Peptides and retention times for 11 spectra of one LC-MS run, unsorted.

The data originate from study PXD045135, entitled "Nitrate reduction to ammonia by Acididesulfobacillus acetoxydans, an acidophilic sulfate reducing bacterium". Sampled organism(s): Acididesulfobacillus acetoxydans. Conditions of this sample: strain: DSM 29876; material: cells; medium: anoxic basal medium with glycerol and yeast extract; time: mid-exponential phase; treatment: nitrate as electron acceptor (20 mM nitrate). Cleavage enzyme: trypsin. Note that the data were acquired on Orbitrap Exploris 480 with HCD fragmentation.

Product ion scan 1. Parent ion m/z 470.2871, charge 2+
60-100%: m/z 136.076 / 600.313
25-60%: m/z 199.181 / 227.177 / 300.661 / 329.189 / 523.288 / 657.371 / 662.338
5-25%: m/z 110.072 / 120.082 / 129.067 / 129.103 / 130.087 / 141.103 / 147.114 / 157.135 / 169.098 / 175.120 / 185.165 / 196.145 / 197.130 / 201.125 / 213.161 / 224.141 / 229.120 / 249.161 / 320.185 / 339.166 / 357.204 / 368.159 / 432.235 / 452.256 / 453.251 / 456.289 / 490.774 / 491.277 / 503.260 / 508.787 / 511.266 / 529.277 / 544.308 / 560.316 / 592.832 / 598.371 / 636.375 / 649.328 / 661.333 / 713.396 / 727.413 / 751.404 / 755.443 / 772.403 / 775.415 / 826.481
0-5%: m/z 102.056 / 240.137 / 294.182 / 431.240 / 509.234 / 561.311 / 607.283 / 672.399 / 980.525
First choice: LLLPAAGER 99%
Fragment ions: 102.056 immonium E, 175.120 y1, 199.181 a2, 227.177 b2, 240.137 PAA internal, 300.661 y6 2+, 357.204 y7 2+, 503.260 y5, 600.313 y6, 713.396 y7, 826.481 y8
tR = 19.2 min

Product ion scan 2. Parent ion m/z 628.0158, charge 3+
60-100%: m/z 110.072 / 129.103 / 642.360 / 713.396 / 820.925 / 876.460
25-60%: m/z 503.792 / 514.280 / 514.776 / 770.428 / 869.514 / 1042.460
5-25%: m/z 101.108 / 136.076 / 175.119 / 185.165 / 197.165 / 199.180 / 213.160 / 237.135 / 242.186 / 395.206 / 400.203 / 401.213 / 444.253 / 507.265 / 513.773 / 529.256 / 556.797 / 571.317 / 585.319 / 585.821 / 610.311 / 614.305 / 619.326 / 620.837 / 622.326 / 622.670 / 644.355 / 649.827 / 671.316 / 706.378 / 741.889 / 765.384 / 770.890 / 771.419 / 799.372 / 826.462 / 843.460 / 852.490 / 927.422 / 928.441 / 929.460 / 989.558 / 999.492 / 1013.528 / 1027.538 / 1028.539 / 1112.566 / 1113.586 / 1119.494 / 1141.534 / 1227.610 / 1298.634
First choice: KLTGALADVHYAPTPTAR 99%
Fragment ions: 101.108 a1, 110.072 immonium H, 136.076 immonium Y, 175.119 y1, 237.135 VH internal, 242.186 b2, 444.253 y4, 503.792 b10 2+, 507.265 y9 2+, 556.797 y10 2+, 585.319 b11 2+, 614.305 y11 2+, 620.837 b12 2+, 622.326 precursor-NH3 3+, 642.360 y6, 649.827 y12 2+, 706.378 y13 2+, 713.396 y7, 741.889 y14 2+, 770.428 b8, 820.925 y16 2+, 852.490 b9-NH3, 869.514 b9, 876.460 y8, 989.558 b10-NH3, 1013.528 y9, 1112.566 y10, 1227.610 y11, 1298.634 y12
Likely interfering peptide: IVDQQFEYGR (2+), giving 213.160 b2, 395.206 y3, 671.316 y5, 799.372 y6, 1042.460 y8, 1141.534 y9
tR = 18.1 min

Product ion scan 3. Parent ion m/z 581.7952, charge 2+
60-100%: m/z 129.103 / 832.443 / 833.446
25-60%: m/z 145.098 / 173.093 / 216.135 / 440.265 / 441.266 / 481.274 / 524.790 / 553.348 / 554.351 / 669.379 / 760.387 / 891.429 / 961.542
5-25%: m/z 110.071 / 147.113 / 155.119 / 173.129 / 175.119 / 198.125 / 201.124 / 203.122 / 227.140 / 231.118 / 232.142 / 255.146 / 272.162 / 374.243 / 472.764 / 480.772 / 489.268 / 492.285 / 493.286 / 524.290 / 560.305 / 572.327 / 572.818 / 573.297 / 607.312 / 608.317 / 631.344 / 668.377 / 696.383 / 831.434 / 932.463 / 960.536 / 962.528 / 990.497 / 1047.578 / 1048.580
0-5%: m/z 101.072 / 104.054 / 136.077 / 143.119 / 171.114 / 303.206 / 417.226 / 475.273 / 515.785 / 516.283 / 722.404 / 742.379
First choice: TAVMEAADAGVK 99%
Fragment ions: 104.054 immonium M, 129.103 y1-H2O, 145.098 a2, 147.113 y1, 173.093 b2, 272.162 b3, 303.206 y3, 374.243 y4, 489.268 y5, 560.305 y6, 631.344 y7, 742.379 y8-H2O, 760.387 y8, 891.429 y9, 990.497 y10
Likely interfering peptide: ISKYDLPAPR (2+), giving 175.119 y1, 201.124 b2, 440.265 y4, 492.285 b4, 553.348 y5, 607.312 b5, 668.377 y6
tR = 13.6 min

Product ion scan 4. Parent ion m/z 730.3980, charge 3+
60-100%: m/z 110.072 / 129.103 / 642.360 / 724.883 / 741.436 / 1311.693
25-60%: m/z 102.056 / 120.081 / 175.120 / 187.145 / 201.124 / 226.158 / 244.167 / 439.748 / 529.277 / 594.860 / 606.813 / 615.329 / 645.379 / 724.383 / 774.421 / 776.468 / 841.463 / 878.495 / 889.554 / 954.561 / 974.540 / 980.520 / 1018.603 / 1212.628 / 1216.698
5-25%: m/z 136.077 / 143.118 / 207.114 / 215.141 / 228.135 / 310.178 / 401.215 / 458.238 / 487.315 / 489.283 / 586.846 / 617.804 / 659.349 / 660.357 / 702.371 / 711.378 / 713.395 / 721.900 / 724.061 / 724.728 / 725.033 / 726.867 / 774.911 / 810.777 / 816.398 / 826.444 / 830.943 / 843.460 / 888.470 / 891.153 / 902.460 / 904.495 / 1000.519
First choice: IRLNESGAIEEVHVLAGPER 99%
Fragment ions: 102.056 immonium E, 110.072 immonium H, 175.120 y1, 228.135 LN internal, 401.215 y3, 439.748 y8 2+, 458.238 y4, 489.283 y9 2+, 529.277 y5, 606.813 b11 2+, 642.360 y6, 713.395 b6, 724.383 precursor-H2O 3+, 724.728 precursor-NH3 3+, 724.883 b13 2+, 741.436 y7, 774.421 b14 2+, 841.463 b8, 878.495 y8, 1212.628 b11, 1311.693 b12
tR = 27.0 min

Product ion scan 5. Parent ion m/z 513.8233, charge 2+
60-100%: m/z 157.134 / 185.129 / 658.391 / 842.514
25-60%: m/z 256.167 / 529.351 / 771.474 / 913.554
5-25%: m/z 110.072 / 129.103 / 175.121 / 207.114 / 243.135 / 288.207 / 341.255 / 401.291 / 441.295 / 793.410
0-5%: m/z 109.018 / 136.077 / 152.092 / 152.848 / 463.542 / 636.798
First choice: LAALEQLLR 99%
Fragment ions: 157.134 a2, 175.121 y1, 185.129 b2, 243.135 LE internal, 256.167 b3, 288.207 y2, 401.291 y3, 529.351 y4, 658.391 y5, 771.474 y6, 842.514 y7, 913.554 y8
tR = 31.9 min

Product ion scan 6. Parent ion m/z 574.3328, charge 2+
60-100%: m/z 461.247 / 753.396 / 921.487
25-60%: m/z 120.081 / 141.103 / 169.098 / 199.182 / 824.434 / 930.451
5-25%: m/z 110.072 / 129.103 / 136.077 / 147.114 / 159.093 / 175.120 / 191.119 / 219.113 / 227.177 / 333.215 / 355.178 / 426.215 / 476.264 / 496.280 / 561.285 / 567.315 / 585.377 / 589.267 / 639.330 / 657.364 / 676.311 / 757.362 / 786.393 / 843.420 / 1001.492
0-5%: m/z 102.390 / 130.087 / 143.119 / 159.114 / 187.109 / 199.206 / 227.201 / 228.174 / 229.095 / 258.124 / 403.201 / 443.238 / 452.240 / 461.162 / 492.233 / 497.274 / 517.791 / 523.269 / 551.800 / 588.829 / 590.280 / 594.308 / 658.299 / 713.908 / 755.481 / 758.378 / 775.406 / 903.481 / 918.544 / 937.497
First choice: ILPAWAYSVK 99%
Fragment ions: 129.103 y1-H2O, 130.087 y1-NH3, 136.077 immonium Y, 141.103 PA-CO internal, 147.114 y1, 159.093 immonium W, 159.114 SV-CO internal, 169.098 PA internal, 187.109 SV internal, 199.182 a2, 227.177 b2, 228.174 y2-H2O, 258.124 AW internal, 333.215 y3, 355.178 PAW internal, 426.215 PAWA internal, 452.240 y8-H2O 2+, 461.247 y8 2+, 496.280 y4, 517.791 y9 2+, 567.315 y5, 676.311 PAWAYS internal, 753.396 y6, 824.434 y7, 903.481 y8-H2O, 921.487 y8
Likely interfering peptide: FASGFYGPFR (2+), giving 175.120 y1, 219.113 b2, 476.264 y4, 639.330 y5, 786.393 y6, 843.420 y7, 930.451 y8, 1001.492 y9
tR = 28.8 min

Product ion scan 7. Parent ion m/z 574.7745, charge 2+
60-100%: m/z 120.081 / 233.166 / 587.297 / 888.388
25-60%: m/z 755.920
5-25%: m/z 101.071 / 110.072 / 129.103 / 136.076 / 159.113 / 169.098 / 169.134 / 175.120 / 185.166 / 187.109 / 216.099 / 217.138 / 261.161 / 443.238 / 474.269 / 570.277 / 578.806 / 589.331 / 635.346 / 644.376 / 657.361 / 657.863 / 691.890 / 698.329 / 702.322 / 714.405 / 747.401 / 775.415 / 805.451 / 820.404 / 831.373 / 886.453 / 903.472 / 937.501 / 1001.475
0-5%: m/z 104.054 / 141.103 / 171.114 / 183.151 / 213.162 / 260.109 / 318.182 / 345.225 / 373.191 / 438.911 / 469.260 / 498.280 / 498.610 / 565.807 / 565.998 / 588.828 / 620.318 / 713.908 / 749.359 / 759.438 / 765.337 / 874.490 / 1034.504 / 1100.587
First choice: FLGEDPWER 99%
Fragment ions: 120.081 immonium F, 171.114 LG internal, 175.120 y1, 233.166 a2, 261.161 b2, 318.182 b3, 587.297 y4, 702.322 y5, 831.373 y6, 888.388 y7, 1001.475 y8
Likely interfering peptide: LMQMAVELGR (2+), giving 345.225 y3, 373.191 b3, 474.269 y4, 644.376 y6, 775.415 y7, 903.472 y8
tR = 26.9 min

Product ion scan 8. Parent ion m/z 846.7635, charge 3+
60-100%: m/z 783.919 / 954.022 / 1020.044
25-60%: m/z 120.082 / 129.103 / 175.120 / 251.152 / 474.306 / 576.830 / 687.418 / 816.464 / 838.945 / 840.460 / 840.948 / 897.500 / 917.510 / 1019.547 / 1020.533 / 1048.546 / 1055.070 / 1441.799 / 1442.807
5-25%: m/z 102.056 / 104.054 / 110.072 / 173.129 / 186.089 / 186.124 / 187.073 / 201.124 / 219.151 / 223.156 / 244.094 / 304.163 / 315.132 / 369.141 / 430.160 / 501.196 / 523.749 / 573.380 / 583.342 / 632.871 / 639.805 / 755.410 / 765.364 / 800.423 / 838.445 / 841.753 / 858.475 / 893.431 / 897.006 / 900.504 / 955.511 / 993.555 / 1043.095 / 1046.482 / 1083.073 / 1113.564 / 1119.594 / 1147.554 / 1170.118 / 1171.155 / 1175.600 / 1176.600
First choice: DANEAMNLLGLEDSHLRLLEER 99%
Fragment ions: 102.056 immonium E, 104.054 immonium M, 110.072 immonium H, 175.120 y1, 187.073 b2, 304.163 y2, 315.132 ANE internal, 430.160 b4, 501.196 b5, 576.830 y9 2+, 755.410 y12 2+, 783.919 y13 2+, 840.460 y14 2+, 897.006 y15 2+, 897.500 y15 2+ 13C, 954.022 y16 2+, 1019.547 y17 2+, 1020.044 y17 2+ 13C, 1055.070 y18 2+, 1119.594 y19 2+, 1176.600 y20 2+
Likely interfering peptide: ILNMHGHENPYLLHKELGELMTENVTVVR (4+), giving 474.306 y4, 687.418 y6, 816.464 y7, 917.510 y8, 1048.546 y9
tR = 36.8 min

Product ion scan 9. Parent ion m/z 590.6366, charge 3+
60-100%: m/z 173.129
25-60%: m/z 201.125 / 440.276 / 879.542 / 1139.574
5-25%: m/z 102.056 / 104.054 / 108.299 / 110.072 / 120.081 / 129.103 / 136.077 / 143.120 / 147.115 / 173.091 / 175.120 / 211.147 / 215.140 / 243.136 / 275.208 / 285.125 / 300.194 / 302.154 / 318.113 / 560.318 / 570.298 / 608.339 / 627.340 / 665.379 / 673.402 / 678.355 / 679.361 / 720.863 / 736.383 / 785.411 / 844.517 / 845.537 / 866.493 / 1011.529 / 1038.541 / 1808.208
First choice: SIEGMLTGDYLWEKK 99%
Fragment ions: 102.056 immonium E, 104.054 immonium M, 129.103 y1-H2O, 136.077 immonium Y, 147.115 y1, 173.129 a2, 201.125 b2, 215.140 LT internal, 243.136 IE internal, 275.208 y2, 302.154 GML internal, 318.113 EGM internal, 570.298 y9 2+, 720.863 y12 2+, 866.493 y6, 1038.541 y8, 1139.574 y9
tR = 34.6 min

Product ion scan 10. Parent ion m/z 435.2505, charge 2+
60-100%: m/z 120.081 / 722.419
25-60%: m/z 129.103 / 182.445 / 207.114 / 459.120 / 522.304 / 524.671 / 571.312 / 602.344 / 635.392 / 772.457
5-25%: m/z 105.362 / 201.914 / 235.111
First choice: FSLSFLR 99%
Fragment ions: 120.081 immonium F, 207.114 a2, 235.111 b2, 522.304 y4, 635.392 y5, 722.419 y6
tR = 33.6 min

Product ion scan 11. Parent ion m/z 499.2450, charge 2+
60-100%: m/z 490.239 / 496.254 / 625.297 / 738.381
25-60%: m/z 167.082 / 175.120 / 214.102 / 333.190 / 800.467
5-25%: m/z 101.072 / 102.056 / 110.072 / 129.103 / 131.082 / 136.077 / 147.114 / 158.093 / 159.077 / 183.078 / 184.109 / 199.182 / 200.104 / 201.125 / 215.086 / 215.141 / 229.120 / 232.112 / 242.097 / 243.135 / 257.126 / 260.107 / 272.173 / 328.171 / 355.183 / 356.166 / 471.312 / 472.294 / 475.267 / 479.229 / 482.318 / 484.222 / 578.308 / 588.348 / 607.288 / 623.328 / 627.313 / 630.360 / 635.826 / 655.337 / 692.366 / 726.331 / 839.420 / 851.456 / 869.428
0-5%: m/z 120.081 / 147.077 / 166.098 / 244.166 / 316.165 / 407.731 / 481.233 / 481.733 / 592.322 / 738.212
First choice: QMLEYGTR 99%
Fragment ions: 101.072 a1, 102.056 immonium E, 131.082 GT-CO internal, 136.077 immonium Y, 158.093 y1-NH3, 159.077 GT internal, 175.120 y1, 215.141 LE-CO internal, 232.112 a2, 242.097 b2-H2O, 243.135 LE internal, 260.107 b2, 316.165 y3-NH3, 333.190 y3, 355.183 b3-H2O, 356.166 b3-NH3, 479.229 y4-NH3, 484.222 b4-H2O, 490.239 precursor-H2O 2+, 496.254 y4, 607.288 y5-H2O, 625.297 y5, 738.381 y6, 869.428 y7
tR = 14.0 min